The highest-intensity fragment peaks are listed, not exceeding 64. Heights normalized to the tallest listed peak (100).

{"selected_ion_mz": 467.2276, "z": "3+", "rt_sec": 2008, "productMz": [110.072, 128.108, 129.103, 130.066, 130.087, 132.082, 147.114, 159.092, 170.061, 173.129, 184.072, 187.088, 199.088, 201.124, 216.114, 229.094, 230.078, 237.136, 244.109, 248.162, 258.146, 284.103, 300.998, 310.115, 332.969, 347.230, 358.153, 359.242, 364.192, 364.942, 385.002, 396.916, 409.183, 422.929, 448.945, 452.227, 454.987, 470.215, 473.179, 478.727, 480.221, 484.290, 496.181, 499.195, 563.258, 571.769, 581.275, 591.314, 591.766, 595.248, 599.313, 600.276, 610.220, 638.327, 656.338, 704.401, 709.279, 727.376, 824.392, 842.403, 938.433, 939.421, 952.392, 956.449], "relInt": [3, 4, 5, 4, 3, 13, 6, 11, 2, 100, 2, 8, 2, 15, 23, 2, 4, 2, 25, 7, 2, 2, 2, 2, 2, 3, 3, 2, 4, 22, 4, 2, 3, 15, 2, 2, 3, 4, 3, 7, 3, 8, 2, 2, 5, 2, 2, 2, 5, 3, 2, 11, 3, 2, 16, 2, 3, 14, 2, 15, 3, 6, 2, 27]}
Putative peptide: SLGWNDAGDHVTK (high, 99%)
Mods: none
Elemental formula: C60H90N18O21
Explained intensity: 75%
Organism: Homo sapiens
Annotation:
- 110.072: Imm-H
- 129.103: y1-H2O
- 130.087: y1-NH3
- 147.114: y1
- 159.092: Imm-W
- 173.129: a2
- 201.124: b2
- 216.114: internal GW-CO
- 230.078: internal ND
- 237.136: internal HV
- 244.109: internal GW
- 248.162: y2
- 258.146: b3
- 310.115: internal GDH
- 347.230: y3
- 358.153: internal GWN
- 364.192: y7^2
- 409.183: internal GDHV
- 470.215: y9-NH3^2
- 473.179: internal GWND
- 478.727: y9^2
- 484.290: y4
- 563.258: y10-NH3^2
- 571.769: y10^2
- 591.766: y11-NH3^2
- 599.313: y5
- 600.276: y11^2
- 638.327: y6-H2O
- 656.338: y6
- 727.376: y7
- 824.392: y8-H2O
- 842.403: y8
- 938.433: y9-H2O
- 939.421: y9-NH3
- 956.449: y9

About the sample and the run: Taxon: Homo sapiens. Spectra were acquired by HCD fragmentation.